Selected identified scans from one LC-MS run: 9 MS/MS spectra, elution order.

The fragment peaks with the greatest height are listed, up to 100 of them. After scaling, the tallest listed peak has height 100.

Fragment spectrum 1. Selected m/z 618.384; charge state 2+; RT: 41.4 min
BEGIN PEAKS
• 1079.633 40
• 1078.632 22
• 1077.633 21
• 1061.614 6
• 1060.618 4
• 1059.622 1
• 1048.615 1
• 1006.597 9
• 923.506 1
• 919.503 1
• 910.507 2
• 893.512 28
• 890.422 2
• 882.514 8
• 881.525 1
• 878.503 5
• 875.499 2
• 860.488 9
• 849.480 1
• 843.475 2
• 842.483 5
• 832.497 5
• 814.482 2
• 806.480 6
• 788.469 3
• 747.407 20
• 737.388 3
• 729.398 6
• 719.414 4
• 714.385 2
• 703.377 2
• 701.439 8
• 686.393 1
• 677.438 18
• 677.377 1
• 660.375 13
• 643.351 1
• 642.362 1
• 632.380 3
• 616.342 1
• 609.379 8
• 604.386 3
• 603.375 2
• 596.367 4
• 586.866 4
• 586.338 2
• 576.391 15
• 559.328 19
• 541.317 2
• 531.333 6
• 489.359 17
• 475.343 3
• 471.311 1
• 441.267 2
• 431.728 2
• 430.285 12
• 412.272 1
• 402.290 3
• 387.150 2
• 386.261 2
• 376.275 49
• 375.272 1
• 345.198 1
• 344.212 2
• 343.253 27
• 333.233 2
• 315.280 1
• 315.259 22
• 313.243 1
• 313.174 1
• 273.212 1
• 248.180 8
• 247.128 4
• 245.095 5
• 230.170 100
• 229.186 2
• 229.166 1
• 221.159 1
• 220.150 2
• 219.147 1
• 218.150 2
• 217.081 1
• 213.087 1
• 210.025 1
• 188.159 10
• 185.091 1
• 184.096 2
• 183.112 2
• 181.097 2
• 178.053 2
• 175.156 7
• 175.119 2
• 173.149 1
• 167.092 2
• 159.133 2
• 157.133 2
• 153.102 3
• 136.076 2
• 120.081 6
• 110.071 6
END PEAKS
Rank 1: [+229.1629]-LSETSIK[+229.1629] (99%)
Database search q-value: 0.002
Precursor neutral mass: 1234.753 Da
Peak assignments: [(376.28, "y1"), (489.36, "y2"), (576.39, "y3"), (677.44, "y4"), (806.48, "y5"), (893.51, "y6"), (343.25, "b1"), (430.29, "b2"), (559.33, "b3"), (660.38, "b4"), (747.41, "b5"), (860.49, "b6"), (788.47, "y5-18"), (875.50, "y6-18"), (412.27, "b2-18"), (541.32, "b3-18"), (642.36, "b4-18"), (729.40, "b5-18"), (842.48, "b6-18"), (315.26, "a1"), (402.29, "a2"), (531.33, "a3"), (632.38, "a4"), (719.41, "a5"), (832.50, "a6"), (609.38, "p-18^2+"), (217.08, "int SE"), (230.17, "cleaved tag")]

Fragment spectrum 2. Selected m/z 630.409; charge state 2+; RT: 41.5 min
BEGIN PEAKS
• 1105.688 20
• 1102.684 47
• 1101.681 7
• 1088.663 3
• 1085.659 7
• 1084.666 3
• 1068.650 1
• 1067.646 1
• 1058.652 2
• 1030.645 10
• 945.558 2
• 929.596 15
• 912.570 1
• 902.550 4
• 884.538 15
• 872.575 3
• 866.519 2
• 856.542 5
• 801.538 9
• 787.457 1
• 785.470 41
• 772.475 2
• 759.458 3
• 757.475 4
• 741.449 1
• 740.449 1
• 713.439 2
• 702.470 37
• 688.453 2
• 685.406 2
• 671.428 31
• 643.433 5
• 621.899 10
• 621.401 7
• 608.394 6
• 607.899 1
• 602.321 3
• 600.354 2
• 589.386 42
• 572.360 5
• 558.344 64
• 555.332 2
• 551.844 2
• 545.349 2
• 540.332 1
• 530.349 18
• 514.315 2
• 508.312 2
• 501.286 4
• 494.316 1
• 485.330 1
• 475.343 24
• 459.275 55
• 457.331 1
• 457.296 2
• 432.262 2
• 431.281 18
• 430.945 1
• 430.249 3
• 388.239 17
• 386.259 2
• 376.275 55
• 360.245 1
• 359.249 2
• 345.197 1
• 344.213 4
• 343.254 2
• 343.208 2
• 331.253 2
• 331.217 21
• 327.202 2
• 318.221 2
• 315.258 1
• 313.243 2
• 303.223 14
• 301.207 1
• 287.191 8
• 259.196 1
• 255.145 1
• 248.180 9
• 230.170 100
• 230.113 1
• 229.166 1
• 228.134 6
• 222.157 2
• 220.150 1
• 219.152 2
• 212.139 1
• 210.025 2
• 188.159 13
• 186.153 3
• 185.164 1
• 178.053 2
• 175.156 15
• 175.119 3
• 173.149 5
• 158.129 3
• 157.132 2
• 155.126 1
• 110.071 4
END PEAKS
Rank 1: [+229.1629]-TGAVINVK[+229.1629] (99%)
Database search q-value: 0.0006
Precursor neutral mass: 1258.803 Da
Peak assignments: [(376.28, "y1"), (475.34, "y2"), (589.39, "y3"), (702.47, "y4"), (801.54, "y5"), (872.58, "y6"), (929.60, "y7"), (331.22, "b1"), (388.24, "b2"), (459.28, "b3"), (558.34, "b4"), (671.43, "b5"), (785.47, "b6"), (884.54, "b7"), (359.25, "y1-17"), (457.33, "y2-18"), (572.36, "y3-17"), (912.57, "y7-17"), (540.33, "b4-18"), (303.22, "a1"), (360.25, "a2"), (431.28, "a3"), (530.35, "a4"), (643.43, "a5"), (757.48, "a6"), (856.54, "a7"), (621.40, "p-18^2+"), (621.90, "p-17^2+"), (228.13, "int IN"), (327.20, "int VIN"), (230.17, "cleaved tag")]

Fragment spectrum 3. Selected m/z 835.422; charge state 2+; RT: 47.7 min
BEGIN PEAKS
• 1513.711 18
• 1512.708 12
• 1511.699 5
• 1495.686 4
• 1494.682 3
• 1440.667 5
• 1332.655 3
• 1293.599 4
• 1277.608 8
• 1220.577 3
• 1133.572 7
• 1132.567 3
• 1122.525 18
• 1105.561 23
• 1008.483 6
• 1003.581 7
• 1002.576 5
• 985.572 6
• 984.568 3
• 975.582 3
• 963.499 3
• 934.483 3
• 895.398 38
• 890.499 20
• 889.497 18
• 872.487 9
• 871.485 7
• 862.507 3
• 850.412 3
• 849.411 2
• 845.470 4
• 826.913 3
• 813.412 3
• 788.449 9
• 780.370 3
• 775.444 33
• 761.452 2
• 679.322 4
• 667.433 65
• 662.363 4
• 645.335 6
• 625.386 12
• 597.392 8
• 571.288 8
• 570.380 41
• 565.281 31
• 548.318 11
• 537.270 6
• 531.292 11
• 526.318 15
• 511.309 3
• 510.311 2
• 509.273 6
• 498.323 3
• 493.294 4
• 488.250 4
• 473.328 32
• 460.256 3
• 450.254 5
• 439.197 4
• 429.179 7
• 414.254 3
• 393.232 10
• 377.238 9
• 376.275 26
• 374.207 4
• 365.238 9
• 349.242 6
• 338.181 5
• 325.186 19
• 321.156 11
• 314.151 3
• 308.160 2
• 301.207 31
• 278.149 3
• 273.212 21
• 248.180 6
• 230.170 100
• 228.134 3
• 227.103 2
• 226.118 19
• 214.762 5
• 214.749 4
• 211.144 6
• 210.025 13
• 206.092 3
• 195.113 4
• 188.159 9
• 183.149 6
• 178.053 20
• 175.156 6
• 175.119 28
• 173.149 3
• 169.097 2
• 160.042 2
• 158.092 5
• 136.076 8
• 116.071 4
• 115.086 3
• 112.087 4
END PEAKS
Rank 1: [+229.1629]-YGDGGTDINPLYR (99%)
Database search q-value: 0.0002
Precursor neutral mass: 1668.829 Da
Peak assignments: [(175.12, "y1"), (338.18, "y2"), (548.32, "y4"), (662.36, "y5"), (775.44, "y6"), (1105.56, "y10"), (1220.58, "y11"), (1277.61, "y12"), (393.23, "b1"), (450.25, "b2"), (565.28, "b3"), (679.32, "b5"), (780.37, "b6"), (895.40, "b7"), (1008.48, "b8"), (1122.53, "b9"), (1332.66, "b11"), (158.09, "y1-17"), (321.16, "y2-17"), (531.29, "y4-17"), (645.34, "y5-17"), (365.24, "a1"), (826.91, "p-17^2+"), (325.19, "int INP"), (374.21, "int PLY"), (488.25, "int NPLY"), (112.09, "Imm-R-17"), (136.08, "Imm-Y"), (230.17, "cleaved tag")]

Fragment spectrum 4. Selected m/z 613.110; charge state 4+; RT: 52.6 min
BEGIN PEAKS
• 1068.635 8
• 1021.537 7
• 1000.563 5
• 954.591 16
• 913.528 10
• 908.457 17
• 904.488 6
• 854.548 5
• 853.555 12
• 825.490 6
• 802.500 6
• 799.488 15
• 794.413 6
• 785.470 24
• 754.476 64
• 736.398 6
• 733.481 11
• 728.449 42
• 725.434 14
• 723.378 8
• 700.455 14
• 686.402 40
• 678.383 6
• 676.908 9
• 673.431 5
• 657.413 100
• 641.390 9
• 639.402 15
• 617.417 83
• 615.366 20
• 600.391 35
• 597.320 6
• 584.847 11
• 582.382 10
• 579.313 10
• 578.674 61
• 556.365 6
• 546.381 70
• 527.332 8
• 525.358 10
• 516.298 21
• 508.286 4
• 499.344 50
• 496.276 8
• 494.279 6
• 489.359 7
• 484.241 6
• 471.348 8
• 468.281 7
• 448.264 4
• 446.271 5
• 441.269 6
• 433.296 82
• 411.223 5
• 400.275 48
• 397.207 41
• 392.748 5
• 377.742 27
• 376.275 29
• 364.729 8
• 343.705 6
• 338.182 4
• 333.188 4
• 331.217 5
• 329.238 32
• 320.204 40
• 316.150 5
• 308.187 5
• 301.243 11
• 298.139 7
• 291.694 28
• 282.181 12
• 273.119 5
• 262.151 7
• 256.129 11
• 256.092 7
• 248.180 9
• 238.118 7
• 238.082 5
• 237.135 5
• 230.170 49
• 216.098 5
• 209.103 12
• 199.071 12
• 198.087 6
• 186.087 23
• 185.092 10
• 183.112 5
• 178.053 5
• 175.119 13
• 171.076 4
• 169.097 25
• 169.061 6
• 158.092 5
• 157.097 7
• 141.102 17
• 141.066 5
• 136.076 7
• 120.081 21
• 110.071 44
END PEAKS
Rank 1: [+229.1629]-VAVTGAGQSPALDVTVHAIGK[+229.1629] (99%)
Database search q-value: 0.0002
Precursor neutral mass: 2448.411 Da
Peak assignments: [(376.28, "y1"), (433.30, "y2"), (546.38, "y3"), (617.42, "y4"), (754.48, "y5"), (377.74, "y5^2+"), (954.59, "y7"), (527.33, "y8^2+"), (584.85, "y9^2+"), (641.39, "y10^2+"), (676.91, "y11^2+"), (725.43, "y12^2+"), (329.24, "b1"), (400.28, "b2"), (499.34, "b3"), (600.39, "b4"), (657.41, "b5"), (728.45, "b6"), (785.47, "b7"), (913.53, "b8"), (1000.56, "b9"), (582.38, "b4-18"), (639.40, "b5-18"), (301.24, "a1"), (471.35, "a3"), (700.46, "a6"), (141.10, "int PA-28"), (157.10, "int SP-28"), (158.09, "int GQ-28"), (169.10, "int PA"), (185.09, "int SP"), (186.09, "int GQ"), (198.09, "int QS-18"), (209.10, "int HA"), (216.10, "int QS"), (237.14, "int VH"), (238.12, "int SPA-18"), (256.13, "int SPA"), (273.12, "int GQS"), (282.18, "int PAL"), (298.14, "int DVT-18"), (316.15, "int DVT"), (338.18, "int TVH"), (397.21, "int PALD"), (496.28, "int PALDV"), (597.32, "int PALDVT"), (110.07, "Imm-H"), (230.17, "cleaved tag")]

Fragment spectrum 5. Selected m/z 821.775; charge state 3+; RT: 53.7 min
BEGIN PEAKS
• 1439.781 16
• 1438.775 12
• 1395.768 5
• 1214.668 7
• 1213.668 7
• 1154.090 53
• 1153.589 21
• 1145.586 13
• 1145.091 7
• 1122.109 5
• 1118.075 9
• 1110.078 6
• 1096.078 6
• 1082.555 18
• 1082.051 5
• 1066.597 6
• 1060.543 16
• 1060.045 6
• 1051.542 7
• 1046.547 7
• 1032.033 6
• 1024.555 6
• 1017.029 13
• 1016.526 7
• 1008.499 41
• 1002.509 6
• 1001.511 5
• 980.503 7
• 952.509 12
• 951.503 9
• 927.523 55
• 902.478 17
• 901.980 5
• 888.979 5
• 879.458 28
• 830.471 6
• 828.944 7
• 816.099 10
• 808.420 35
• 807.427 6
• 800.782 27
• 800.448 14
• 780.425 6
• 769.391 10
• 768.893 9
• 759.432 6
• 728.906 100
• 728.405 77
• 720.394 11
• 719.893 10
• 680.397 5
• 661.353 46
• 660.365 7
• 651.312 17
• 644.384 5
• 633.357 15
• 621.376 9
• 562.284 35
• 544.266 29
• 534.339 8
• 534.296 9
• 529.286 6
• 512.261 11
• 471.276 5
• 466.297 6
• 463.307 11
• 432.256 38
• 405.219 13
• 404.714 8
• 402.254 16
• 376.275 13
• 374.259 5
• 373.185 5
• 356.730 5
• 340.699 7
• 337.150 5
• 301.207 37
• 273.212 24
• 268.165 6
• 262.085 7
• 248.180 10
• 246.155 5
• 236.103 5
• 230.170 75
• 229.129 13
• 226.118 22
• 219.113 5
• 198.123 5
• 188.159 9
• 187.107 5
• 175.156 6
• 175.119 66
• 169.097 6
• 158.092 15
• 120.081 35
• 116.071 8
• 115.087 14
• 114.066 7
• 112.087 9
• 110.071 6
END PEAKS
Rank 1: [+229.1629]-ATC[+57.0215]VFAEPQFRPAVVESVAR (99%)
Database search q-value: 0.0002
Precursor neutral mass: 2462.303 Da
Peak assignments: [(175.12, "y1"), (246.16, "y2"), (432.26, "y4"), (660.37, "y6"), (759.43, "y7"), (830.47, "y8"), (927.52, "y9"), (728.41, "y13^2+"), (901.98, "y16^2+"), (1082.05, "y19^2+"), (301.21, "b1"), (402.25, "b2"), (562.28, "b3"), (661.35, "b4"), (808.42, "b5"), (879.46, "b6"), (1008.50, "b7"), (768.89, "b11^2+"), (902.48, "b14^2+"), (1016.53, "b16^2+"), (1060.05, "b17^2+"), (1145.09, "b19^2+"), (158.09, "y1-17"), (229.13, "y2-17"), (1066.60, "y10-17"), (1213.67, "y11-17"), (1438.78, "y13-17"), (719.89, "y13-17^2+"), (273.21, "a1"), (374.26, "a2"), (633.36, "a4"), (780.43, "a5"), (980.50, "a7"), (816.10, "p-17^3+"), (169.10, "int PA"), (187.11, "int SV"), (198.12, "int PQ-28"), (219.11, "int FA"), (226.12, "int PQ"), (262.09, "int TC[+57.0215]"), (268.17, "int PAV"), (373.19, "int PQF"), (529.29, "int PQFR"), (112.09, "Imm-R-17"), (120.08, "Imm-F"), (230.17, "cleaved tag"), (720.39, "y13-17^2+ iso1"), (728.91, "y13^2+ iso1"), (769.39, "b11^2+ iso1"), (1017.03, "b16^2+ iso1"), (1145.59, "b19^2+ iso1"), (1214.67, "y11-17 iso1"), (1439.78, "y13-17 iso1")]

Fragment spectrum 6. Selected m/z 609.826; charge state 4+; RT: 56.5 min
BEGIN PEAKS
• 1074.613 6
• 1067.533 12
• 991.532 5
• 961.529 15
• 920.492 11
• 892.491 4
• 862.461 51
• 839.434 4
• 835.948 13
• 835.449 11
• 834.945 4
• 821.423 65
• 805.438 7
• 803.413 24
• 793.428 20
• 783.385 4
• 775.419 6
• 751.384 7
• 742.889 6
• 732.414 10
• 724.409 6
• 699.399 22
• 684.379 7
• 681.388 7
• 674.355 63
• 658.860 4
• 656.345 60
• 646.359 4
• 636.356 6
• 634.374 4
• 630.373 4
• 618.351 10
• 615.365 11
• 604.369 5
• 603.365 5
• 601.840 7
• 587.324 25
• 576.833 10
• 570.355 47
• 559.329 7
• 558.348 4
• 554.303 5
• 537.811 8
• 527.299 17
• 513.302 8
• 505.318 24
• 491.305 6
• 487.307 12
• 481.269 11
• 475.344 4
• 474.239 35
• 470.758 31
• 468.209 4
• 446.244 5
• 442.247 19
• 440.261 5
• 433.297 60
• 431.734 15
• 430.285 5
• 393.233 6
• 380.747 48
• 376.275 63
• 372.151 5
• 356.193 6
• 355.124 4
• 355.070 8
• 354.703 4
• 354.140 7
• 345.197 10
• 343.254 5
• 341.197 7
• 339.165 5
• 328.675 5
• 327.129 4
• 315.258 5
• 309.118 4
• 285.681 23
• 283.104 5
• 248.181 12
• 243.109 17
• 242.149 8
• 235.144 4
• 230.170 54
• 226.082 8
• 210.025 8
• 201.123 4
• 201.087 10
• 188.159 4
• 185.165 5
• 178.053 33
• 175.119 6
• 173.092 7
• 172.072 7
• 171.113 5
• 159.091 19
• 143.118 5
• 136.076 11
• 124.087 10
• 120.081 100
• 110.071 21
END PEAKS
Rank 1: [+229.1629]-DEISFVAENGALVYEHGK[+229.1629] (99%)
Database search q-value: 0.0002
Precursor neutral mass: 2435.275 Da
Peak assignments: [(376.28, "y1"), (433.30, "y2"), (570.36, "y3"), (285.68, "y3^2+"), (699.40, "y4"), (862.46, "y5"), (431.73, "y5^2+"), (961.53, "y6"), (481.27, "y6^2+"), (1074.61, "y7"), (537.81, "y7^2+"), (601.84, "y9^2+"), (658.86, "y10^2+"), (345.20, "b1"), (474.24, "b2"), (587.32, "b3"), (674.36, "b4"), (821.42, "b5"), (920.49, "b6"), (991.53, "b7"), (681.39, "y4-18"), (341.20, "y4-18^2+"), (656.35, "b4-18"), (803.41, "b5-18"), (446.24, "a2"), (559.33, "a3"), (646.36, "a4"), (793.43, "a5"), (892.49, "a6"), (143.12, "int VA-28"), (171.11, "int VA"), (172.07, "int NG"), (173.09, "int AE-28"), (201.09, "int AE"), (201.12, "int IS"), (242.15, "int GAL"), (243.11, "int NGA"), (356.19, "int NGAL"), (372.15, "int AENG"), (110.07, "Imm-H"), (120.08, "Imm-F"), (136.08, "Imm-Y"), (230.17, "cleaved tag")]

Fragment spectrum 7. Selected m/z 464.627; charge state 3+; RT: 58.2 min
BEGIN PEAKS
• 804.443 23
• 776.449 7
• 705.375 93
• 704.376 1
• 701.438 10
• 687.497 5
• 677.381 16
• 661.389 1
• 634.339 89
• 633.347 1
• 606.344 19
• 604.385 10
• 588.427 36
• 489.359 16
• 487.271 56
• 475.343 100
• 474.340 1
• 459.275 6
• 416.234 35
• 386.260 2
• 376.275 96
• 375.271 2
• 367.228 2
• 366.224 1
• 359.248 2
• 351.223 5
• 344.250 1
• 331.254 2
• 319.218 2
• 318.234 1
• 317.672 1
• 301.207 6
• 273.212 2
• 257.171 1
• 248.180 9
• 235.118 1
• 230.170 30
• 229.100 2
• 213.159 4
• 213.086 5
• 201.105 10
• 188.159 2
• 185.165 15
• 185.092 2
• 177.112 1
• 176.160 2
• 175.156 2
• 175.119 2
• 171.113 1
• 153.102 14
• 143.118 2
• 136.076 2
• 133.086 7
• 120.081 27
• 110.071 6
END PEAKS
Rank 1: [+229.1629]-ADAFAVIVK[+229.1629] (99%)
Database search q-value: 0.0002
Precursor neutral mass: 1390.859 Da
Peak assignments: [(376.28, "y1"), (475.34, "y2"), (588.43, "y3"), (687.50, "y4"), (344.25, "y4^2+"), (301.21, "b1"), (416.23, "b2"), (487.27, "b3"), (634.34, "b4"), (705.38, "b5"), (804.44, "b6"), (359.25, "y1-17"), (273.21, "a1"), (459.28, "a3"), (606.34, "a4"), (677.38, "a5"), (776.45, "a6"), (143.12, "int AV-28"), (171.11, "int AV"), (185.17, "int VI-28"), (213.16, "int VI"), (120.08, "Imm-F"), (230.17, "cleaved tag")]

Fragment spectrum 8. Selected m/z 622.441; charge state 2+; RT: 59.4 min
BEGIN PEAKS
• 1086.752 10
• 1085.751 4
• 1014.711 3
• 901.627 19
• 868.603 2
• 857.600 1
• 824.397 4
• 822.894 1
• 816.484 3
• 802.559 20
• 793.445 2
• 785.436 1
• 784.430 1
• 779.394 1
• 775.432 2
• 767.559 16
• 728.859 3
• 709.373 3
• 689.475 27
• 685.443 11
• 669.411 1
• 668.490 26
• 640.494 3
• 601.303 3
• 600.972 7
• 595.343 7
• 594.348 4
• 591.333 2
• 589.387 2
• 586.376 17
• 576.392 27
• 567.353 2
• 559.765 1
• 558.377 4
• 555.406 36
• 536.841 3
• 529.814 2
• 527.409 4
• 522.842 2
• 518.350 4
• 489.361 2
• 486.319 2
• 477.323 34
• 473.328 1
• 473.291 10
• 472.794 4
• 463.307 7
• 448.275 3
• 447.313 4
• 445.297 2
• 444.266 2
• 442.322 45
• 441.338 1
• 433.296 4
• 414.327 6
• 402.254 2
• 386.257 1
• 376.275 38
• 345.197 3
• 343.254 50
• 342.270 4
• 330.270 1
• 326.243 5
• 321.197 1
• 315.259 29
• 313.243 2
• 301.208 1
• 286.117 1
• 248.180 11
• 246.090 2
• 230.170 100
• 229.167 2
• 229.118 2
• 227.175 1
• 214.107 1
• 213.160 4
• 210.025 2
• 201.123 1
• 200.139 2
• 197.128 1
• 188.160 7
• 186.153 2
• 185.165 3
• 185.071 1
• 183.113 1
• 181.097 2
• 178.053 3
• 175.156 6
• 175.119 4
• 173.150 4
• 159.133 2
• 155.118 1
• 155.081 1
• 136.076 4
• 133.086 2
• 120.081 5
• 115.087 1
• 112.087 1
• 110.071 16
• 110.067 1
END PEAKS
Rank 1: [+229.1629]-IVILVTK[+229.1629] (99%)
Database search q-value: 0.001
Precursor neutral mass: 1242.867 Da
Peak assignments: [(376.28, "y1"), (477.32, "y2"), (576.39, "y3"), (689.48, "y4"), (802.56, "y5"), (901.63, "y6"), (343.25, "b1"), (442.32, "b2"), (555.41, "b3"), (668.49, "b4"), (767.56, "b5"), (868.60, "b6"), (558.38, "y3-18"), (315.26, "a1"), (414.33, "a2"), (527.41, "a3"), (640.49, "a4"), (183.11, "int VT-18"), (185.17, "int VI-28"), (201.12, "int VT"), (213.16, "int VI"), (227.18, "int IL"), (326.24, "int VIL"), (230.17, "cleaved tag")]

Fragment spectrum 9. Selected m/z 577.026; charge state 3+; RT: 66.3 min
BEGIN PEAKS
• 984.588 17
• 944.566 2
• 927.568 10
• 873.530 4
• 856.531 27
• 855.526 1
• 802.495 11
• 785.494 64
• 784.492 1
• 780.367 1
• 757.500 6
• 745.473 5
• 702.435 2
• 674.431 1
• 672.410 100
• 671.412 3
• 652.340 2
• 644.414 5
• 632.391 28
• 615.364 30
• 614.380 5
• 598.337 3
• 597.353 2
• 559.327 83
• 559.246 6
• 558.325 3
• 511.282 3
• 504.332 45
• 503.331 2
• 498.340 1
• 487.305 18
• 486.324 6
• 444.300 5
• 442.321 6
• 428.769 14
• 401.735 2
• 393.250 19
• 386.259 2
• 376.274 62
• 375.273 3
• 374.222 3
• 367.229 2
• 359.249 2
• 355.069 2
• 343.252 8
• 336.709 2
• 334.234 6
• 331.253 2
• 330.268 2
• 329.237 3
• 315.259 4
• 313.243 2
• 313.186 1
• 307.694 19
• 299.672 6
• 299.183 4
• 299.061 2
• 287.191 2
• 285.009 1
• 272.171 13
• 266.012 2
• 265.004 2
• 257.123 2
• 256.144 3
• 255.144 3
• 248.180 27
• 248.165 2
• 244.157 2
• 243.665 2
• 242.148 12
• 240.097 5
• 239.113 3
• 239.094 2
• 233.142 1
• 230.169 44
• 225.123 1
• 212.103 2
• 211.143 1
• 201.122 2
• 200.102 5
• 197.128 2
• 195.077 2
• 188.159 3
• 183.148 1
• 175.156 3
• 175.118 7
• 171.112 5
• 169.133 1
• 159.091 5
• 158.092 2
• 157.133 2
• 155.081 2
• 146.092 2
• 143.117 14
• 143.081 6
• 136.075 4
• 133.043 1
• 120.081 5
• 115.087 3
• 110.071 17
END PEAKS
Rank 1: [+229.1629]-LTDILAAGLQQK[+229.1629] (99%)
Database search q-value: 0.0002
Precursor neutral mass: 1728.056 Da
Peak assignments: [(376.27, "y1"), (504.33, "y2"), (632.39, "y3"), (745.47, "y4"), (802.50, "y5"), (873.53, "y6"), (944.57, "y7"), (343.25, "b1"), (444.30, "b2"), (559.33, "b3"), (672.41, "b4"), (785.49, "b5"), (856.53, "b6"), (927.57, "b7"), (984.59, "b8"), (359.25, "y1-17"), (486.32, "y2-18"), (487.31, "y2-17"), (244.16, "y2-17^2+"), (614.38, "y3-18"), (615.36, "y3-17"), (315.26, "a1"), (644.41, "a4"), (757.50, "a5"), (115.09, "int AA-28"), (143.08, "int AA"), (143.12, "int GL-28"), (171.11, "int GL"), (200.10, "int AAG"), (242.15, "int LQ"), (257.12, "int QQ"), (313.19, "int LAAG"), (230.17, "cleaved tag")]

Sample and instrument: The proteins underwent trypsin digestion.